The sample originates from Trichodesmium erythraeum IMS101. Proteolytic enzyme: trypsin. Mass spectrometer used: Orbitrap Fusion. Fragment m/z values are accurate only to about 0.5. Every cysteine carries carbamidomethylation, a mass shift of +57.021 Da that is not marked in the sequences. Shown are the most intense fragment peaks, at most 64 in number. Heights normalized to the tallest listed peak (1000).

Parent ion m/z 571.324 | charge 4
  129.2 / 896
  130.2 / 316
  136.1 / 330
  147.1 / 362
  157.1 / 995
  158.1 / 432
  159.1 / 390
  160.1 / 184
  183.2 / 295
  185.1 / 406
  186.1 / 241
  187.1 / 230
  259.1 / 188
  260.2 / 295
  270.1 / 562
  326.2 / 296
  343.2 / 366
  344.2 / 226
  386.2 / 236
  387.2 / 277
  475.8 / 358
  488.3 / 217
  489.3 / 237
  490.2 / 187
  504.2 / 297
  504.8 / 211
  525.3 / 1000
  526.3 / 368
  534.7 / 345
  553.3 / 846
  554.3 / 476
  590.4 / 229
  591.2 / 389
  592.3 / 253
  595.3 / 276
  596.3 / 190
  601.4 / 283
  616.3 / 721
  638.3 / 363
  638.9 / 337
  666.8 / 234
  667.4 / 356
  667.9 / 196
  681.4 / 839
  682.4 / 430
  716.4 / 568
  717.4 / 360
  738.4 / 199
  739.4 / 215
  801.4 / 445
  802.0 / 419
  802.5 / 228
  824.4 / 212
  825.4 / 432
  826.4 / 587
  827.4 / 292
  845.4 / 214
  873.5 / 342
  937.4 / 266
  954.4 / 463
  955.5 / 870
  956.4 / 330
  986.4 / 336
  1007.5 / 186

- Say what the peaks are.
  147.1 y1 | 260.2 y2 | 601.4 y5 | 716.4 y6 | 1007.5 y8 | 504.2 y8 2+ | 667.4 y11 2+ | 801.4 y14 2+ | 534.7 y14 3+ | 343.2 b3 | 553.3 b5 | 681.4 b6 | 475.8 b9 2+ | 638.3 b12 2+ | 955.5 b17 2+ | 326.2 b3-NH3 | 136.1 immonium Y | 682.4 b6 M+1

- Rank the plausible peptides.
  1. RVSPIKPGDPIDYKDVELLK - very high, 99%

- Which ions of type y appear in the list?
  y1, y2, y5, y6, y8, y11 and y14.

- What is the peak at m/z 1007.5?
  The ion observed at m/z 1007.5 is y8. It represents the last 8 residues (YKDVELLK), charge 1+.